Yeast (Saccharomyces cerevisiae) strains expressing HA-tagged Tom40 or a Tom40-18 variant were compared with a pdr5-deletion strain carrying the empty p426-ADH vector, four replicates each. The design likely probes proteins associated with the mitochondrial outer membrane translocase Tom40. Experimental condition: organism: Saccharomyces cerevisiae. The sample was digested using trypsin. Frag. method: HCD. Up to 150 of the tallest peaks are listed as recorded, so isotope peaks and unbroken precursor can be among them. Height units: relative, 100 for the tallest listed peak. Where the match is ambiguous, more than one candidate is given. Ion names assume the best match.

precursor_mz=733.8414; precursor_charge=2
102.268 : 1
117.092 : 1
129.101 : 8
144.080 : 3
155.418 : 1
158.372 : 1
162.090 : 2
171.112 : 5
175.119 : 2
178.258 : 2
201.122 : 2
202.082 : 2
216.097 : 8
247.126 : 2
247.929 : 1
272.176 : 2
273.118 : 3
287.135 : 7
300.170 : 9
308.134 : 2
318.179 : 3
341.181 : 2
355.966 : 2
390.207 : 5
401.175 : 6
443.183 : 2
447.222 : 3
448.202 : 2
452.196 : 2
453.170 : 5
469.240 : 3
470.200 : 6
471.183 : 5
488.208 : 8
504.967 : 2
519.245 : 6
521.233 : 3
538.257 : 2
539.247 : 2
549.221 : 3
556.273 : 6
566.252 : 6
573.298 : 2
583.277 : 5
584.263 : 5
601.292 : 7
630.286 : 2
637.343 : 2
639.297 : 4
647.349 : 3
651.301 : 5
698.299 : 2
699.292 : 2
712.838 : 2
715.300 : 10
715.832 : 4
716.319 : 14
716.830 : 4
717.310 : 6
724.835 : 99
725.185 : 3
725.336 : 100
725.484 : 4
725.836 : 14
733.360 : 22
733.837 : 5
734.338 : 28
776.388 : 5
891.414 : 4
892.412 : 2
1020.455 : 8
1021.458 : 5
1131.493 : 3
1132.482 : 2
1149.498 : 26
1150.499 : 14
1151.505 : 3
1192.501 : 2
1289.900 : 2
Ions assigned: y1 +R 175.119; y3 +SQ 390.207; y4 +E 519.245; y5 +K 647.349; y6 +E 776.388; y7 +D 891.414; y8 +E 1020.455; y9 +E 1149.498; y10++ +K 639.297; b2 +[Acetyl]-FK 318.179; b3 +E 447.222; y9-H2O 1131.493; y9-NH3 1132.482; y9-H2O++ 566.252; b2-H2O 300.170; a1 162.090; p-H2O++ 724.835; p++ 733.837; int. SQ 216.097; p-H2O++ iso1 725.336; p-H2O++ iso2 725.836; y7 iso1 892.412; y8 iso1 1021.458; y9 iso1 1150.499; y9 iso2 1151.505
Proposed peptide: [Acetyl]-FKEEDEKESQR [fair, 80%]
Observed mass: 1465.668 Da